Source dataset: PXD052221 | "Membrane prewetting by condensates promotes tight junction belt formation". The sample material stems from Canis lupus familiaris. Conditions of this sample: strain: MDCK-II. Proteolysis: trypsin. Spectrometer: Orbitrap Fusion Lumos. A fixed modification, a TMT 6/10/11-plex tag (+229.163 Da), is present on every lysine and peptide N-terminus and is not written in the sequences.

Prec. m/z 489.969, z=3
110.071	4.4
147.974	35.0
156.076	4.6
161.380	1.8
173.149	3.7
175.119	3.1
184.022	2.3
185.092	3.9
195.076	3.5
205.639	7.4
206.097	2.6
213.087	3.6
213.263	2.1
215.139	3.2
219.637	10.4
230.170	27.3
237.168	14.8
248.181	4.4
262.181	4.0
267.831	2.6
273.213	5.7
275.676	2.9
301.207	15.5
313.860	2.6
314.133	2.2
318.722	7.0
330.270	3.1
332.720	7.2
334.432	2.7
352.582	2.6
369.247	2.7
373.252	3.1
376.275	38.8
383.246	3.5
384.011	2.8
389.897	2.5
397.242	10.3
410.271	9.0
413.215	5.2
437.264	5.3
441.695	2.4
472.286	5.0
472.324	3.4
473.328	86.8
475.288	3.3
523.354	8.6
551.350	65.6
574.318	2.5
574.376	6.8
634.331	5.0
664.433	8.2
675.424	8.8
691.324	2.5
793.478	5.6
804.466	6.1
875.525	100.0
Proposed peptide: AHLLETTPK
Estimated confidence: 0.99
Modifications: only the fixed ones | Calculated monoisotopic mass: 1466.8863 Da | Explained intensity: 57% | Cleavages seen: 8 of 8 | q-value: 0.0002 | Observed mass: 1466.885 Da | Stretches of unproven order: none
Marked peaks: 110.071 -> immonium H | 219.637 -> b2++ | 230.170 -> whole tag | 237.168 -> y2++ | 273.213 -> a1+ | 301.207 -> b1+ | 332.720 -> b4++ | 376.275 -> y1+ | 397.242 -> b5++ | 410.271 -> a2+ | 473.328 -> y2+ | 523.354 -> a3+ | 551.350 -> b3+ | 574.376 -> y3+ | 664.433 -> b4+ | 675.424 -> y4+ | 793.478 -> b5+ | 804.466 -> y5+